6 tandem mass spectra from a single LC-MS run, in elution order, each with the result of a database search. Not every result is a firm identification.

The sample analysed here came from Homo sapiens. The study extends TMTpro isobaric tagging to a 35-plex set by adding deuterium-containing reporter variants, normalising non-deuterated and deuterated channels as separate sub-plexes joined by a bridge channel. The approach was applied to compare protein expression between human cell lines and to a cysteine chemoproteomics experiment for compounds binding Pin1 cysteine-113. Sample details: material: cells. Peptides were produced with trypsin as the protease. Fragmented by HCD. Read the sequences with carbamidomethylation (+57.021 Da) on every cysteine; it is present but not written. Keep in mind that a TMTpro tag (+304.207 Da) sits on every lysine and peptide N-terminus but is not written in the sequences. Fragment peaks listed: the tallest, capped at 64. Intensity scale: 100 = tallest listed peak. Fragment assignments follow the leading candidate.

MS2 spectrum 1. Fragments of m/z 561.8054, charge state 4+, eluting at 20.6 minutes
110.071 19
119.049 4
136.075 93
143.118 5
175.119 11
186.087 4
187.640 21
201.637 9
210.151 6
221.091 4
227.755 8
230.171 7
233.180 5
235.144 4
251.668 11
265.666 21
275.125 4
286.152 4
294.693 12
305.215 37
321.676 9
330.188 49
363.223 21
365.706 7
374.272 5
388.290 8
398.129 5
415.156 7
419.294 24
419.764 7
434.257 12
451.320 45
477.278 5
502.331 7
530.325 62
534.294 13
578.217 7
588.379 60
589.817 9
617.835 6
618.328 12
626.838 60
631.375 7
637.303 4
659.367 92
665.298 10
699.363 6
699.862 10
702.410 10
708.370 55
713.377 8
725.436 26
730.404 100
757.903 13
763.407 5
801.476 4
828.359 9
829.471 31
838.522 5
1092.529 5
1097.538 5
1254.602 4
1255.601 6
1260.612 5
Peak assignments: 451.32 (y1), 588.38 (y2), 294.69 (y2(2+)), 725.44 (y3), 363.22 (y3(2+)), 838.52 (y4), 419.76 (y4(2+)), 477.28 (y5(2+)), 534.29 (y6(2+)), 626.84 (y8(2+)), 708.37 (y9(2+)), 757.90 (y10(2+)), 530.33 (b2), 659.37 (b3), 730.40 (b4), 829.47 (b5), 589.82 (y7-NH3(2+)), 617.84 (y8-H2O(2+)), 618.33 (y8-NH3(2+)), 699.36 (y9-H2O(2+)), 699.86 (y9-NH3(2+)), 713.38 (b4-NH3), 374.27 (a1), 502.33 (a2), 631.38 (a3), 702.41 (a4), 801.48 (a5), 186.09 (int. GQ), 221.09 (int. YG), 275.13 (int. HH), 415.16 (int. GQND), 110.07 (immonium H), 136.08 (immonium Y), 305.22 (whole tag)
ID: PQEAVYGQNDIHHK - 99%
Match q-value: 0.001
Order not shown by the fragments: P1-Q2, G7-Q8

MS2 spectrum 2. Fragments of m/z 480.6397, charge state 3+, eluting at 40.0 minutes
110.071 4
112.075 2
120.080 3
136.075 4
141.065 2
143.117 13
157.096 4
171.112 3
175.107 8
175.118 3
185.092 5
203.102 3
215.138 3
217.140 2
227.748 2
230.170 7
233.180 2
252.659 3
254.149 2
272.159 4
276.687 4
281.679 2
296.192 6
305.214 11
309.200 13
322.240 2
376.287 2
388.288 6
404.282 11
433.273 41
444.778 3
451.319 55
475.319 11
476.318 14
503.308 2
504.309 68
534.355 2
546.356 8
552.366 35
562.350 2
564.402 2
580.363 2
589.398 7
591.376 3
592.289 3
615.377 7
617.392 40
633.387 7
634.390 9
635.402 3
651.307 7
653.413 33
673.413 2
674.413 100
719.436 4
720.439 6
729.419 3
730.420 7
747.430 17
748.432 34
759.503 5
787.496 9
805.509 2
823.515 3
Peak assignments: 451.32 (y1), 552.37 (y2), 276.69 (y2(2+)), 653.41 (y3), 823.52 (y5), 433.27 (b1), 504.31 (b2), 617.39 (b3), 674.41 (b4), 787.50 (b5), 534.36 (y2-H2O), 635.40 (y3-H2O), 805.51 (y5-H2O), 476.32 (a2), 589.40 (a3), 759.50 (a5), 143.12 (int. LG-CO), 171.11 (int. LG), 175.11 (int. TT-CO), 185.09 (int. TT-H2O), 203.10 (int. TT), 215.14 (int. IT), 254.15 (int. GIT-H2O), 272.16 (int. GIT), 305.21 (whole tag)
ID: QALGITTK - 99%
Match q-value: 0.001
Order not shown by the fragments: none

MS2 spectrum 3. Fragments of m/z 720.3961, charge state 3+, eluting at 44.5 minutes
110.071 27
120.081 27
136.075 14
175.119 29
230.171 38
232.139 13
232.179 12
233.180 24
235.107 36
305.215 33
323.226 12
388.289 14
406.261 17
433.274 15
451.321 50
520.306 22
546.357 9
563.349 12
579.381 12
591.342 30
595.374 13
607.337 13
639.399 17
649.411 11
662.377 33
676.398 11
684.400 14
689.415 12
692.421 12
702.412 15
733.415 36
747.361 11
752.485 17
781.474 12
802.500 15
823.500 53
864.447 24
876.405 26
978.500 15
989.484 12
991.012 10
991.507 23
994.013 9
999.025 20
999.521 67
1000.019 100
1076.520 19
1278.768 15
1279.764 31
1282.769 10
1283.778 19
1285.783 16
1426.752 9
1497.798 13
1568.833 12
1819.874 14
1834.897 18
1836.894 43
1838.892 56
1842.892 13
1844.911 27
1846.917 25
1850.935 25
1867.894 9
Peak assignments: 451.32 (y1), 579.38 (y2), 823.50 (y4), 1426.75 (y9), 1497.80 (y10), 1568.83 (y11), 406.26 (b1), 520.31 (b2), 591.34 (b3), 662.38 (b4), 733.42 (b5), 864.45 (b6), 978.50 (b7), 563.35 (a3), 120.08 (immonium F), 305.22 (whole tag)
ID: TNAAAMNMGR[Methyl]PFQK - 85%
Order not shown by the fragments: M8-R10, P11-F12

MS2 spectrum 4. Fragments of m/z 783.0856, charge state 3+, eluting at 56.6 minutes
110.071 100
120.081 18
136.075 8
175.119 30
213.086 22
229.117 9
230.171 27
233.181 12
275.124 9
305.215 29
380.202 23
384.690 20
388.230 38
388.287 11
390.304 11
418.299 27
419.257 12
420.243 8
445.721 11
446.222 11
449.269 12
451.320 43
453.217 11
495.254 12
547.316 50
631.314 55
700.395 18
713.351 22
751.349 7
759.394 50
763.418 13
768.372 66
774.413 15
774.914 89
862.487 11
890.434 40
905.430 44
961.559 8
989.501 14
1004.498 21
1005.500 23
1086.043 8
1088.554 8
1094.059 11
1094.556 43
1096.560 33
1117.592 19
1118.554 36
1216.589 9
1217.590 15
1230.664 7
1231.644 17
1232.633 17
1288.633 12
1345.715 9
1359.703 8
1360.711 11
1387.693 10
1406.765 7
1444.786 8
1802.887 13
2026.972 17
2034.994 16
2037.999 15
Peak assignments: 451.32 (y1), 1005.50 (y6), 1216.59 (y8), 418.30 (b1), 763.42 (b4), 862.49 (b5), 961.56 (b6), 390.30 (a1), 305.22 (whole tag)
ID: LSEEVVVAPNQESGMK plus a sodium ion in place of a proton (+21.982 Da), site not determined - 40%

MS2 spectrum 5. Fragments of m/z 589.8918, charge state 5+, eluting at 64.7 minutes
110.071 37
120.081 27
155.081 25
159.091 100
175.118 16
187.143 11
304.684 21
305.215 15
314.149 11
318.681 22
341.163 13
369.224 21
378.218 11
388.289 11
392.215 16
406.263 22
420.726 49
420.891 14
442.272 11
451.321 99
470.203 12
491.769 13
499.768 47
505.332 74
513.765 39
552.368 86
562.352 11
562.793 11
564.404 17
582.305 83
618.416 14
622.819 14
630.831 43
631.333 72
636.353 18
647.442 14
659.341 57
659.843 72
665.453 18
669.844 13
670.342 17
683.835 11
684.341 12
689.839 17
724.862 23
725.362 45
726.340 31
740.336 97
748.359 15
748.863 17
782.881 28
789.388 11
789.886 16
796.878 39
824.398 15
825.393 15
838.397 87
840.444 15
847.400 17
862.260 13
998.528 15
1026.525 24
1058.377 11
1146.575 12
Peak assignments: 175.12 (y1), 369.22 (y3), 582.31 (y10(2+)), 630.83 (y11(2+)), 420.89 (y11(3+)), 659.34 (y12(2+)), 724.86 (y13(2+)), 789.39 (y14(2+)), 442.27 (b1), 636.35 (b3), 318.68 (b3(2+)), 392.22 (b4(2+)), 840.44 (b5), 420.73 (b5(2+)), 1026.53 (b6), 513.77 (b6(2+)), 683.84 (b9(2+)), 748.36 (b10(2+)), 1146.58 (y10-NH3), 998.53 (a6), 470.20 (int. PGWE), 110.07 (immonium H), 120.08 (immonium F), 159.09 (immonium W), 305.22 (whole tag), 631.33 (y11(2+)+i), 659.84 (y12(2+)+i), 684.34 (b9(2+)+i), 725.36 (y13(2+)+i), 748.86 (b10(2+)+i), 789.89 (y14(2+)+i)
ID: HGHFGWPGWEMGPPGNWSPRPPR via the M+2 peak - 99%
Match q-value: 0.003
Order not shown by the fragments: G2-H3, P7-W9, P14-R20

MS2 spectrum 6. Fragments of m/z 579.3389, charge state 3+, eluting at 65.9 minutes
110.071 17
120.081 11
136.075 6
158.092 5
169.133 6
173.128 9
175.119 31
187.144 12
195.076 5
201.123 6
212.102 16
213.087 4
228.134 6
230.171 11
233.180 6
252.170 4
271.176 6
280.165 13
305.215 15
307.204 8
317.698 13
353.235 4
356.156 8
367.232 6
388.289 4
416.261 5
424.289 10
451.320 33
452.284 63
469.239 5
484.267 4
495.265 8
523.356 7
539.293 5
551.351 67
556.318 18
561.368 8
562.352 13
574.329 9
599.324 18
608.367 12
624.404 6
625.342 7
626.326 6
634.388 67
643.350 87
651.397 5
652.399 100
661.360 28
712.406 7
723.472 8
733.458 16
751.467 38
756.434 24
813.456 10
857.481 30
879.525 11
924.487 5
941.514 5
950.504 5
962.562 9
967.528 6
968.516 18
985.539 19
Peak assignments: 175.12 (y1), 416.26 (y4), 556.32 (y6), 643.35 (y7), 756.43 (y8), 857.48 (y9), 985.54 (y10), 452.28 (b1), 551.35 (b2), 652.40 (b3), 751.47 (b4), 879.53 (b5), 158.09 (y1-NH3), 271.18 (y2-NH3), 539.29 (y6-NH3), 625.34 (y7-H2O), 626.33 (y7-NH3), 967.53 (y10-H2O), 968.52 (y10-NH3), 484.27 (y10-H2O(2+)), 634.39 (b3-H2O), 733.46 (b4-H2O), 962.56 (b6-H2O), 424.29 (a1), 523.36 (a2), 624.40 (a3), 723.47 (a4), 173.13 (int. VT-CO), 201.12 (int. VT), 212.10 (int. T[Dehydrated]GA), 228.13 (int. VQ), 120.08 (immonium F), 305.22 (whole tag)
ID: FVTVQTISGT[Dehydrated]GALR - 75%; FVTVQTIS[Dehydrated]GTGALR - 10%
The doubt is over which residue is modified.